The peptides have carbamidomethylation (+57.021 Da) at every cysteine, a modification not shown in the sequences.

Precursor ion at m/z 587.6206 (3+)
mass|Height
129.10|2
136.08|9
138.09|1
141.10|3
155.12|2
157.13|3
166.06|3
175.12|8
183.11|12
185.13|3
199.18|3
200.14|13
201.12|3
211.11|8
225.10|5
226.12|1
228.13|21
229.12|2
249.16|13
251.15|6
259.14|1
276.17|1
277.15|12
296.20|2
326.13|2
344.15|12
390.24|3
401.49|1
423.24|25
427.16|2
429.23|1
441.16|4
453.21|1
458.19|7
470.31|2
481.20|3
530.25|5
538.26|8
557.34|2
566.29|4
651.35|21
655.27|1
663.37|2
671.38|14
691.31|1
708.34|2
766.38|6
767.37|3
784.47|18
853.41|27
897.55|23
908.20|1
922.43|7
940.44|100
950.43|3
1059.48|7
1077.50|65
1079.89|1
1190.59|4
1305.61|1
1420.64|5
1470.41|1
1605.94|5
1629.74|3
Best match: INLDDIHSSDIDFTR (confidence 99%)
Mods: none | Chemical formula: C75H117N21O28 | Calculated mass: 1759.8377 Da | Precursor mass error: +1.3 ppm | Backbone bonds with an ion: 13 of 14 | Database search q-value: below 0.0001 | Protein: Uncharacterized protein (A0A5K4FAK2) | Organism: Schistosoma mansoni
Peak identities:
175.12 → y1
276.17 → y2
423.24 → y3
538.26 → y4
651.35 → y5
766.38 → y6
853.41 → y7
940.44 → y8
1077.50 → y9
1190.59 → y10
1305.61 → y11
1420.64 → y12
767.37 → y13++
228.13 → b2
259.14 → y2-NH3
922.43 → y8-H2O
1059.48 → y9-H2O
530.25 → y9-H2O++
1629.74 → y14-H2O
211.11 → b2-NH3
200.14 → a2
201.12 → internal LD-CO
225.10 → internal HS
229.12 → internal LD
251.15 → internal IH
344.15 → internal LDD
427.16 → internal HSSD
453.21 → internal DIHS
458.19 → internal NLDD
481.20 → internal DDIH
Likely also present: LYLINSPVVR, 2+, precursor 587.35. Ions: b2 277.15, b3 390.24, y4 470.31, y5 557.34, y6 671.38, y7 784.47, y8 897.55

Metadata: Biological source: Schistosoma mansoni. The sample: material: esophageal fragment; time: adult, 45 days after mouse infection. Cleaved with trypsin.